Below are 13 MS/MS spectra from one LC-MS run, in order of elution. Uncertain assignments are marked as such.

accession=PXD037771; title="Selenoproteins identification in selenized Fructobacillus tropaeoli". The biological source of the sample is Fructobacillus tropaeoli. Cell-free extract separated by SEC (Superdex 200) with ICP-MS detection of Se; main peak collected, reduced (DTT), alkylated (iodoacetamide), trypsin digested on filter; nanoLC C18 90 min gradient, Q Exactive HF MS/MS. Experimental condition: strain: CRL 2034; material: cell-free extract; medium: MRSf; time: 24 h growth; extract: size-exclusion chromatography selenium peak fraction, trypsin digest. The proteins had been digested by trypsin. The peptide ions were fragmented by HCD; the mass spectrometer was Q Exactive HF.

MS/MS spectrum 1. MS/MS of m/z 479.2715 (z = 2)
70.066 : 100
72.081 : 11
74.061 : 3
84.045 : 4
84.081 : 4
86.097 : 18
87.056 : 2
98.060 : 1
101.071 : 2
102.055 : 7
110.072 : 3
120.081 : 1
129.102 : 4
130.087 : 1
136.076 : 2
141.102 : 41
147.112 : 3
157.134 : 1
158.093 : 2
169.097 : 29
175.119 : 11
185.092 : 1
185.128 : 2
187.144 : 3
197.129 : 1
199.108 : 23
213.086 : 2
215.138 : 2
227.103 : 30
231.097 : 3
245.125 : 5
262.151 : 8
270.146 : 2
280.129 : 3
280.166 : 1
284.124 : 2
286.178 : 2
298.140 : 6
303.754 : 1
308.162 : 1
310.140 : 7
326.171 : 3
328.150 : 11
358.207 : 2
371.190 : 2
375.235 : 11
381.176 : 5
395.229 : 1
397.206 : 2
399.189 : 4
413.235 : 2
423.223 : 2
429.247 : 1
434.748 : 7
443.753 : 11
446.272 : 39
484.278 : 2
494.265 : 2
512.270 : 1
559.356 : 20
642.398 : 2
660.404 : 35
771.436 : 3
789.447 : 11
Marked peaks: 175.119: y1 +R | 262.151: y2 +S | 375.235: y3 +I | 446.272: y4 +A | 559.356: y5 +I | 660.404: y6 +T | 789.447: y7 +E | 395.229: y7^2 | 443.753: y8^2 +P | 169.097: b2 +AP | 298.140: b3 +E | 399.189: b4 +T | 512.270: b5 +I | 158.093: y1-NH3 | 245.125: y2-NH3 | 358.207: y3-NH3 | 429.247: y4-NH3 | 642.398: y6-H2O | 771.436: y7-H2O | 434.748: y8-H2O^2 | 280.129: b3-H2O | 381.176: b4-H2O | 494.265: b5-H2O | 141.102: a2 | 270.146: a3 | 371.190: a4 | 484.278: a5 | 157.134: internal-IA-CO | 185.128: internal-IA | 187.144: internal-TI-CO | 197.129: internal-TI-H2O | 199.108: internal-PE-CO | 213.086: internal-ET-H2O | 215.138: internal-TI | 227.103: internal-PE | 231.097: internal-ET | 286.178: internal-TIA | 310.140: internal-PET-H2O | 328.150: internal-PET | 70.066: imm(P) | 74.061: imm(T) | 84.045: imm(E-H2O) | 86.097: imm(L/I) | 102.055: imm(E)
Rank 1: APETIAISR (0.99)
Molecular formula: C41H72N12O14
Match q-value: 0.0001
Observed mass: 956.528 Da

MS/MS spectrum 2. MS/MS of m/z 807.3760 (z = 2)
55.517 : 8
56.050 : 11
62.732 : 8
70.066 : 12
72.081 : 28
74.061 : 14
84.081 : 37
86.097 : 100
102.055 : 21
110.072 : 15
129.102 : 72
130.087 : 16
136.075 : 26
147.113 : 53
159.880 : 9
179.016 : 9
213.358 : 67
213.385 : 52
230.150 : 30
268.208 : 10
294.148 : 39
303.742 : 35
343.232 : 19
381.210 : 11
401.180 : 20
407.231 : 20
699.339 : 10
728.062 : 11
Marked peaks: 147.113: y1 +K | 294.148: y2 +M(ox) | 407.231: y3 +L | 401.180: b3 +RED | 699.339: b6 +GQL | 129.102: y1-H2O | 130.087: y1-NH3 | 230.150: y2-CH4SO | 343.232: y3-CH4SO | 74.061: imm(T) | 84.081: imm(K-NH3) | 86.097: imm(L/I) | 102.055: imm(E) | 136.075: imm(Y)
Rank 1: REDGQLDTYELM(ox)K (0.90)
Molecular formula: C67H108N18O26S
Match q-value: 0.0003
Observed mass: 1612.737 Da

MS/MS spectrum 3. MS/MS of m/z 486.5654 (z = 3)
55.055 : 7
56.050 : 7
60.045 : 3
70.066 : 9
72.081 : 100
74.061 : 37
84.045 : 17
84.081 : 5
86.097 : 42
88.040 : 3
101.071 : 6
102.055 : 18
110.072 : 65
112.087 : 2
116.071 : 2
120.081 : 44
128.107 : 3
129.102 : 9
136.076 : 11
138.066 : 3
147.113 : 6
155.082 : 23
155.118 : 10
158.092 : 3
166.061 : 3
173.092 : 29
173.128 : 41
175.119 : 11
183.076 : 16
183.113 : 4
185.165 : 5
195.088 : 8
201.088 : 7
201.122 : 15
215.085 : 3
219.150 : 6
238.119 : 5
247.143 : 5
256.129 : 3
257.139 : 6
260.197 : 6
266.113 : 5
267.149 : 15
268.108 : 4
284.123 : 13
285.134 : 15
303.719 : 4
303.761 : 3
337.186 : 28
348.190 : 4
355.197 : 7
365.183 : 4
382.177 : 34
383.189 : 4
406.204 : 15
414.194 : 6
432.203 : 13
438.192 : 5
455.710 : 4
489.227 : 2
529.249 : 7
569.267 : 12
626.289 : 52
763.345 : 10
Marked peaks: 175.119: y1 +R | 406.204: y4 +GSS | 569.267: y5 +Y | 285.134: y5^2 | 626.289: y6 +G | 763.345: y7 +H | 382.177: y7^2 | 455.710: y8^2 +F | 529.249: y9^2 +F | 201.088: b2 +EA | 158.092: y1-NH3 | 183.076: b2-H2O | 284.123: b3-H2O | 383.189: b4-H2O | 102.055: a1 | 173.092: a2 | 173.128: internal-TV-CO | 183.113: internal-TV-H2O | 195.088: internal-HG | 201.122: internal-TV | 219.150: internal-VF-CO | 247.143: internal-VF | 348.190: internal-TVF | 432.203: internal-FFH | 489.227: internal-FFHG | 60.045: imm(S) | 72.081: imm(V) | 74.061: imm(T) | 84.045: imm(E-H2O) | 110.072: imm(H) | 112.087: imm(R-NH3) | 120.081: imm(F) | 136.076: imm(Y)
Rank 1: EATVFFHGYGSSR (0.99)
Molecular formula: C66H92N18O20
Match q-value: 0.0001
Observed mass: 1456.674 Da

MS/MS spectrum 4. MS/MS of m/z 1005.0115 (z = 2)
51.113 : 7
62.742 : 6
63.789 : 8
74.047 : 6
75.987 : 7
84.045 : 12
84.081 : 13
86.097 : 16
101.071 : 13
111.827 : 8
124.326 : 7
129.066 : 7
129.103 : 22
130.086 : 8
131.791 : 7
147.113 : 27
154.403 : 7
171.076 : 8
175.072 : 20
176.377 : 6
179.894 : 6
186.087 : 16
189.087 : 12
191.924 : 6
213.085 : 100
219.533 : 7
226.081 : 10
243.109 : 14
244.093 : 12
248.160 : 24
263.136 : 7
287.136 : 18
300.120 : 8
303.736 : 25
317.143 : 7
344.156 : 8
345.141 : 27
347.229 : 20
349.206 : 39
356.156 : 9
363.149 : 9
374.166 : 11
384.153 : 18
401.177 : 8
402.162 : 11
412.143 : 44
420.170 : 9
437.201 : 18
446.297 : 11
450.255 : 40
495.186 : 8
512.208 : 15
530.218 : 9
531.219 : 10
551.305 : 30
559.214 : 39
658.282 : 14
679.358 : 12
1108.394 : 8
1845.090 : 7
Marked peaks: 147.113: y1 +K | 248.160: y2 +T | 349.206: y3 +T | 450.255: y4 +T | 551.305: y5 +T | 679.358: y6 +Q | 175.072: b2 +SS | 363.149: b4 +ST | 420.170: b5 +G | 129.103: y1-H2O | 130.086: y1-NH3 | 244.093: b3-H2O | 345.141: b4-H2O | 402.162: b5-H2O | 530.218: b6-H2O | 243.109: internal-GQG | 287.136: internal-TGQ | 344.156: internal-NQT | 374.166: internal-STGQ | 84.045: imm(Q-NH3) | 84.081: imm(K-NH3) | 86.097: imm(L/I) | 101.071: imm(Q)
Rank 1: SSSTGQGLNSLLANQTTTTK (0.90)
Molecular formula: C81H141N25O34
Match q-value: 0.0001
Observed mass: 2008.008 Da

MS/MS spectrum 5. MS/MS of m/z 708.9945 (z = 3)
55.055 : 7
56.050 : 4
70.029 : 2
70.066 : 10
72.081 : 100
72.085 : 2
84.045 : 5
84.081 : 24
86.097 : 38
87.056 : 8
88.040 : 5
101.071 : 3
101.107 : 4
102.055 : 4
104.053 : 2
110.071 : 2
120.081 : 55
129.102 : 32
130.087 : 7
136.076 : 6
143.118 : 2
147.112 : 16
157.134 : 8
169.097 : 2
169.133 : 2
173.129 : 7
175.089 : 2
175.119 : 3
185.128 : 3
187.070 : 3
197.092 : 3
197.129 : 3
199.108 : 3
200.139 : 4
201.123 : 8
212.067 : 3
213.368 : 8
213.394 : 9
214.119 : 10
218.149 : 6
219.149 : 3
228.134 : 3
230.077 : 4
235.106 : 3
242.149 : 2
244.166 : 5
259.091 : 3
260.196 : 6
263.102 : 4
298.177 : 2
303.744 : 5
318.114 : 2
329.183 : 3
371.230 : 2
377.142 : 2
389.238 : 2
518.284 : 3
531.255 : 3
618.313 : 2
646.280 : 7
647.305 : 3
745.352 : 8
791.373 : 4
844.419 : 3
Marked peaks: 147.112: y1 +K | 260.196: y2 +L | 389.238: y3 +E | 518.284: y4 +E | 791.373: y7 +GSE | 200.139: b2 +KA | 329.183: b3 +E | 531.255: b5 +MA | 646.280: b6 +D | 745.352: b7 +V | 844.419: b8 +V | 129.102: y1-H2O | 130.087: y1-NH3 | 371.230: y3-H2O | 101.107: a1 | 187.070: internal-AD | 230.077: internal-DN | 235.106: internal-FD-CO | 259.091: internal-EE | 263.102: internal-FD | 318.114: internal-MAD | 377.142: internal-FDN | 72.081: imm(V) | 84.045: imm(E-H2O) | 84.081: imm(K-NH3) | 86.097: imm(L/I) | 87.056: imm(N) | 88.040: imm(D) | 102.055: imm(E) | 104.053: imm(M) | 120.081: imm(F)
Rank 1: KAEMADVVFDNNGSEEELK (0.99)
Molecular formula: C89H141N23O35S
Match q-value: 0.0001
Observed mass: 2123.962 Da

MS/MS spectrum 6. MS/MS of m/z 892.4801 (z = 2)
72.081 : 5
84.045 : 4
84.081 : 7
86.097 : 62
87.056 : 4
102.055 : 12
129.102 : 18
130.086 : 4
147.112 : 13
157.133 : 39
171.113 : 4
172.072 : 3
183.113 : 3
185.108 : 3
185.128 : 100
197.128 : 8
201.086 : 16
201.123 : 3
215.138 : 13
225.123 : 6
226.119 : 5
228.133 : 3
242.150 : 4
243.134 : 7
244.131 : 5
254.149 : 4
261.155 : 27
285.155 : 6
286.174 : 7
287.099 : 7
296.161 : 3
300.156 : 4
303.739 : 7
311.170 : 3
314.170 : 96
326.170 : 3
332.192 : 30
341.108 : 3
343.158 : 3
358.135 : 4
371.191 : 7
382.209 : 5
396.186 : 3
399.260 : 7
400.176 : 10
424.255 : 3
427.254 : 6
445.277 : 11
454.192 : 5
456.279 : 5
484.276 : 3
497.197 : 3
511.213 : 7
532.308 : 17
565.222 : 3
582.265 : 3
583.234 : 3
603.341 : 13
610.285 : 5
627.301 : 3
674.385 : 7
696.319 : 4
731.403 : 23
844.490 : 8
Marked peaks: 147.112: y1 +K | 261.155: y2 +N | 332.192: y3 +A | 445.277: y4 +L | 532.308: y5 +S | 603.341: y6 +A | 674.385: y7 +A | 731.403: y8 +G | 844.490: y9 +I | 185.128: b2 +LA | 314.170: b3 +E | 427.254: b4 +L | 484.276: b5 +G | 129.102: y1-H2O | 130.086: y1-NH3 | 244.131: y2-NH3 | 296.161: b3-H2O | 696.319: b7-NH3 | 157.133: a2 | 286.174: a3 | 399.260: a4 | 456.279: a5 | 171.113: internal-LG | 172.072: internal-GN | 183.113: internal-SL-H2O | 201.086: internal-AE | 201.123: internal-SL | 215.138: internal-EL-CO | 225.123: internal-EL-H2O | 228.133: internal-AGV | 242.150: internal-IGA | 243.134: internal-EL | 285.155: internal-LGN | 287.099: internal-GND | 300.156: internal-ELG | 343.158: internal-DAGV | 358.135: internal-GNDA | 371.191: internal-AELG | 72.081: imm(V) | 84.045: imm(E-H2O) | 84.081: imm(K-NH3) | 86.097: imm(L/I) | 87.056: imm(N) | 102.055: imm(E)
Rank 1: LAELGNDAGVIGAASLANK (0.99)
Molecular formula: C76H130N22O27
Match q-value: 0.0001
Observed mass: 1782.946 Da

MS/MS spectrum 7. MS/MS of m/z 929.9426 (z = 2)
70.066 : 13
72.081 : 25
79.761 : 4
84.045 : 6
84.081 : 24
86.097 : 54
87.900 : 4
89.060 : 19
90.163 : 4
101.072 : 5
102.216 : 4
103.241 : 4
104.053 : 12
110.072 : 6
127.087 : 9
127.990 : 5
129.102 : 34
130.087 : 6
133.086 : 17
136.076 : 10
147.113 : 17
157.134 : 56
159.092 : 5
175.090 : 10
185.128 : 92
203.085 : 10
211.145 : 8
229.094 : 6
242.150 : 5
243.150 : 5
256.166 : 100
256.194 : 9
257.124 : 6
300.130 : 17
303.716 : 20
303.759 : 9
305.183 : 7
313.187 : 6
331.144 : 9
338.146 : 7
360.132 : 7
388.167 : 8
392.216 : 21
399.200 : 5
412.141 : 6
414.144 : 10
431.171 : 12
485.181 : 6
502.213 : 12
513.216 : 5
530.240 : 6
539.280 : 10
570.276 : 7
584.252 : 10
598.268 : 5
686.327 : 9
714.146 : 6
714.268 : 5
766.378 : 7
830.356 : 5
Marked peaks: 147.113: y1 +K | 305.183: y3 +GT | 392.216: y4 +S | 539.280: y5 +F | 185.128: b2 +AI | 256.166: b3 +A | 686.327: b8 | 129.102: y1-H2O | 130.087: y1-NH3 | 598.268: b7-NH3 | 157.134: a2 | 175.090: internal-AM-CO | 203.085: internal-AM | 229.094: internal-GGN | 300.130: internal-GGNA | 360.132: internal-MGGN | 72.081: imm(V) | 84.081: imm(K-NH3) | 86.097: imm(L/I) | 104.053: imm(M)
Rank 1: AIAMGGNAVM(ox)LGSMFSGTK (0.75) / AIAMGGNAVMLGSM(ox)FSGTK (0.15)
These differ only in where the modification sits.
Observed mass: 1857.871 Da

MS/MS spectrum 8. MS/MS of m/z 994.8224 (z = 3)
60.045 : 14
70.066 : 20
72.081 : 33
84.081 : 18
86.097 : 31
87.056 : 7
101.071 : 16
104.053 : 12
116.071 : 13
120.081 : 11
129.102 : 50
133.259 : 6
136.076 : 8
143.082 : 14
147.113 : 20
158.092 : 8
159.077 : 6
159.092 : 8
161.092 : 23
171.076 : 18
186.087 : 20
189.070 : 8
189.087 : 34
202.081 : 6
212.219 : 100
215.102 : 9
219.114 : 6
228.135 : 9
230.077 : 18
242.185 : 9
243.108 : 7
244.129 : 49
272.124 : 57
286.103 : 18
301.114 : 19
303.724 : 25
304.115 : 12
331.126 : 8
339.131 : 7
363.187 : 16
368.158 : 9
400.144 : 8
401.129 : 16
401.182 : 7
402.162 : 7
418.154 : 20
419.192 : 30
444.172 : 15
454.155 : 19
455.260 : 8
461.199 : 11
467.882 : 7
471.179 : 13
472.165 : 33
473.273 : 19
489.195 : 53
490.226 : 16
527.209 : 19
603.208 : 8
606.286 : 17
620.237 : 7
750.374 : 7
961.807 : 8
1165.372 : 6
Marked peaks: 147.113: y1 +K | 363.187: y3 +TD | 606.286: y5 +GW | 189.087: b2 +ST | 304.115: b3 +D | 418.154: b4 +N | 489.195: b5 +A | 620.237: b6 +M | 129.102: y1-H2O | 244.129: y2-H2O | 171.076: b2-H2O | 286.103: b3-H2O | 400.144: b4-H2O | 401.129: b4-NH3 | 471.179: b5-H2O | 472.165: b5-NH3 | 603.208: b6-NH3 | 60.045: a1 | 161.092: a2 | 461.199: a5 | 143.082: internal-AA | 158.092: internal-NA-CO | 186.087: internal-NA | 189.070: internal-MG | 202.081: internal-DN-CO | 228.135: internal-VQ | 230.077: internal-DN | 242.185: internal-LK | 243.108: internal-QN | 301.114: internal-DNA | 331.126: internal-TDN | 402.162: internal-TDNA | 70.066: imm(P) | 72.081: imm(V) | 84.081: imm(K-NH3) | 86.097: imm(L/I) | 87.056: imm(N) | 101.071: imm(Q) | 104.053: imm(M) | 136.076: imm(Y) | 159.092: imm(W)
Rank 1: STDNAMGVQNAALTDLKVPSTYVGWTDK (0.90)
Molecular formula: C129H204N34O45S
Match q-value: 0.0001
Observed mass: 2981.445 Da

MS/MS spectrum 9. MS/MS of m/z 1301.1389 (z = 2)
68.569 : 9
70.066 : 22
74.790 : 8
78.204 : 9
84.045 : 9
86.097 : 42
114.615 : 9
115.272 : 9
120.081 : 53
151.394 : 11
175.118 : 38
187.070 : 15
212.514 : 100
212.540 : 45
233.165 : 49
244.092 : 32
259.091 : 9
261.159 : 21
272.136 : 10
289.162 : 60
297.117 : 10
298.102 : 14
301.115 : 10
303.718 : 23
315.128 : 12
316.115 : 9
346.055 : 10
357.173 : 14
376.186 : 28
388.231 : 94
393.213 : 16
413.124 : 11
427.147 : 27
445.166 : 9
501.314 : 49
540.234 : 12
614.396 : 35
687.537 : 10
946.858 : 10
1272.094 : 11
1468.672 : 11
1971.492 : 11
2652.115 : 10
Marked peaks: 175.118: y1 +R | 289.162: y2 +N | 388.231: y3 +V | 501.314: y4 +I | 614.396: y5 +L | 261.159: b2 +FL | 376.186: b3 +D | 272.136: y2-NH3 | 233.165: a2 | 187.070: internal-GE | 244.092: internal-DQ | 259.091: internal-EE | 297.117: internal-QGE-H2O | 298.102: internal-GEE-H2O | 301.115: internal-DQG | 315.128: internal-QGE | 316.115: internal-GEE | 357.173: internal-LDQ | 70.066: imm(P) | 84.045: imm(E-H2O) | 86.097: imm(L/I) | 120.081: imm(F)
Rank 1: FLDQGEEIATEDIDNPEALIVNR (0.90)
Molecular formula: C112H177N29O42
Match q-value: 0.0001
Observed mass: 2600.263 Da

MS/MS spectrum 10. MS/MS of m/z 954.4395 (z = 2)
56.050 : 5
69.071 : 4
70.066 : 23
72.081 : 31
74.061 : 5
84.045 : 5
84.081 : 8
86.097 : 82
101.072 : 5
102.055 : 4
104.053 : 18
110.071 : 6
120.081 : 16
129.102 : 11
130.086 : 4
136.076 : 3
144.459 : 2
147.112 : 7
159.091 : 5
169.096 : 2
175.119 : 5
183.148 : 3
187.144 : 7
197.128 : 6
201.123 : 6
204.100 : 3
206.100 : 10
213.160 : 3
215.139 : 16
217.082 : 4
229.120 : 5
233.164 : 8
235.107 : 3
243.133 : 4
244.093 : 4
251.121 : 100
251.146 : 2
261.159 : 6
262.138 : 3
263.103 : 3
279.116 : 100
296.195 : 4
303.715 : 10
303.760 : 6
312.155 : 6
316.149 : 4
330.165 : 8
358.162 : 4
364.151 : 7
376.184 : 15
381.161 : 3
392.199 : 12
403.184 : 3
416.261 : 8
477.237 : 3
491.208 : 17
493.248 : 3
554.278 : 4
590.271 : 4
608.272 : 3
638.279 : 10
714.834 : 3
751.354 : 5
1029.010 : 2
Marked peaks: 147.112: y1 +K | 262.138: y2 +D | 376.184: y3 +N | 491.208: y4 +D | 638.279: y5 +F | 751.354: y6 +L | 279.116: b2 +MF | 392.199: b3 +I | 493.248: b4 +T | 608.272: b5 +D | 129.102: y1-H2O | 130.086: y1-NH3 | 590.271: b5-H2O | 251.121: a2 | 187.144: internal-IT-CO | 197.128: internal-IT-H2O | 201.123: internal-EV-CO | 213.160: internal-VL | 215.139: internal-IT | 217.082: internal-TD | 229.120: internal-EV | 233.164: internal-FI-CO | 235.107: internal-FS | 261.159: internal-FI | 263.103: internal-DF | 312.155: internal-ITD-H2O | 316.149: internal-SEV | 330.165: internal-ITD | 364.151: internal-TDF | 403.184: internal-SSEV | 477.237: internal-FITD | 72.081: imm(V) | 74.061: imm(T) | 84.045: imm(E-H2O) | 84.081: imm(K-NH3) | 86.097: imm(L/I) | 102.055: imm(E) | 104.053: imm(M) | 120.081: imm(F)
Rank 1: MFITDFSSEVLFDNDK (0.99)
Molecular formula: C86H126N18O29S
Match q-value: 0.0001
Observed mass: 1906.864 Da

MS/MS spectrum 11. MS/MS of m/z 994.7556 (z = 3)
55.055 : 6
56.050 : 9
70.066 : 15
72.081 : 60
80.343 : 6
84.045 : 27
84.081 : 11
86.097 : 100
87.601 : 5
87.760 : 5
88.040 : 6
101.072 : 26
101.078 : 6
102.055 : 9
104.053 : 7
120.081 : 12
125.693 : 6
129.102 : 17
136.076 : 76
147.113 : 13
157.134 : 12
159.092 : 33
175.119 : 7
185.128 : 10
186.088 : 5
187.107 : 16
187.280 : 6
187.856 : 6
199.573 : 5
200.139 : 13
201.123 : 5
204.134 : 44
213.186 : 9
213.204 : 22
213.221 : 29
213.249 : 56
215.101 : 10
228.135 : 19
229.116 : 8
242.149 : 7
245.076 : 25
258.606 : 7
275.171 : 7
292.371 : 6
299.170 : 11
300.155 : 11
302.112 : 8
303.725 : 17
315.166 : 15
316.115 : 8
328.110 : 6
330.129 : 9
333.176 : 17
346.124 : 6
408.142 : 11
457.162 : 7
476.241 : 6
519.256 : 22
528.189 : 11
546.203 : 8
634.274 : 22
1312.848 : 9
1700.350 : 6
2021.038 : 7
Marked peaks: 147.113: y1 +K | 204.134: y2 +G | 333.176: y3 +E | 519.256: y4 +W | 346.124: b3 +ETD | 546.203: b5 +EA | 129.102: y1-H2O | 187.107: y2-NH3 | 315.166: y3-H2O | 328.110: b3-H2O | 528.189: b5-H2O | 102.055: a1 | 157.134: internal-AL-CO | 185.128: internal-AL | 201.123: internal-LD-CO | 215.101: internal-DV | 229.116: internal-LD | 245.076: internal-DE | 300.155: internal-ALD | 302.112: internal-WD | 316.115: internal-DEA | 330.129: internal-DVD | 408.142: internal-DEY | 72.081: imm(V) | 84.045: imm(E-H2O) | 84.081: imm(K-NH3) | 86.097: imm(L/I) | 88.040: imm(D) | 101.072: imm(Q) | 104.053: imm(M) | 120.081: imm(F) | 136.076: imm(Y) | 159.092: imm(W)
Rank 1: ETDEAFQNYQALDVDEYMWDWEGK (0.90)
Molecular formula: C133H180N30O47S
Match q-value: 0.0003
Observed mass: 2981.245 Da

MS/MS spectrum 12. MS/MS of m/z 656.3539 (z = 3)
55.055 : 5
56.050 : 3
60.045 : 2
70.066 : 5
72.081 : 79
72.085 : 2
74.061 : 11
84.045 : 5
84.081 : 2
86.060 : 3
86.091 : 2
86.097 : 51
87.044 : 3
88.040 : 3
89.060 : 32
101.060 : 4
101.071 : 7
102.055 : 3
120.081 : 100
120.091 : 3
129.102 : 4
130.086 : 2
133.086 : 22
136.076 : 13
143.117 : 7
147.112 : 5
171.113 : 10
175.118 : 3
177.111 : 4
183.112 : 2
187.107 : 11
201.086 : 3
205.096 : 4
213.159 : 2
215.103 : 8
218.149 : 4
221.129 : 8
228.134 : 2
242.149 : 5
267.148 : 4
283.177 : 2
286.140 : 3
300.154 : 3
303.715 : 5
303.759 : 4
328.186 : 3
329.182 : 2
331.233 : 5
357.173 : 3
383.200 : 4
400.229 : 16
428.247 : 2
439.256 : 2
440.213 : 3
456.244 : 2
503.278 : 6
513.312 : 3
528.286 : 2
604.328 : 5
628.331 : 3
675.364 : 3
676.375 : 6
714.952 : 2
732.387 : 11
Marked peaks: 147.112: y1 +K | 74.061: y1^2 | 218.149: y2 +A | 331.233: y3 +L | 503.278: y5 +GD | 604.328: y6 +T | 675.364: y7 +A | 732.387: y8 +G | 171.113: b2 +VA | 300.154: b3 +E | 628.331: b6 +LNT | 129.102: y1-H2O | 130.086: y1-NH3 | 428.247: y4-H2O | 329.182: y7-H2O^2 | 143.117: a2 | 201.086: internal-AE | 205.096: internal-FG | 213.159: internal-LV | 228.134: internal-LN | 286.140: internal-GDL | 357.173: internal-ELN | 72.081: imm(V) | 84.045: imm(E-H2O) | 84.081: imm(K-NH3) | 86.097: imm(L/I) | 88.040: imm(D) | 102.055: imm(E) | 120.081: imm(F)
Rank 1: VAELNTLVTFFGATGDLAK (0.99)
Molecular formula: C90H143N21O28
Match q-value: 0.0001
Observed mass: 1966.040 Da

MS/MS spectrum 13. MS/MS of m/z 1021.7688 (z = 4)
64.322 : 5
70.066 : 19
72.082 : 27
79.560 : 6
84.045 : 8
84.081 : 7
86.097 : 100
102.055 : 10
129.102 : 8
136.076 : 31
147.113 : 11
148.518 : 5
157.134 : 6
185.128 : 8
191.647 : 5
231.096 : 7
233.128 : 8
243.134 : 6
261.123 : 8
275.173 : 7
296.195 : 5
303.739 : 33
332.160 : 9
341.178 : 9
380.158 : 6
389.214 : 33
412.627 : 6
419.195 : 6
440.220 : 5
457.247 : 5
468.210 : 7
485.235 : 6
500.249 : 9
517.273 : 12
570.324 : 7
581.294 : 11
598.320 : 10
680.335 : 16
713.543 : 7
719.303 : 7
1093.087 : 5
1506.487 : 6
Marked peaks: 147.113: y1 +K | 275.173: y2 +Q | 389.214: y3 +N | 517.273: y4 +Q | 680.335: y5 +Y | 185.128: b2 +LA | 485.235: b5 +ENG | 598.320: b6 +L | 129.102: y1-H2O | 500.249: y4-NH3 | 332.160: y5-NH3^2 | 468.210: b5-NH3 | 581.294: b6-NH3 | 157.134: a2 | 570.324: a6 | 231.096: internal-TE | 233.128: internal-PY-CO | 243.134: internal-IE | 261.123: internal-PY | 419.195: internal-PYAS | 70.066: imm(P) | 72.082: imm(V) | 84.045: imm(E-H2O) | 84.081: imm(K-NH3) | 86.097: imm(L/I) | 102.055: imm(E) | 136.076: imm(Y)
Rank 1: LAENGLPDKPMLTYIEPYASSTSELVTELLQYQNQK (0.60)
Observed mass: 4083.046 Da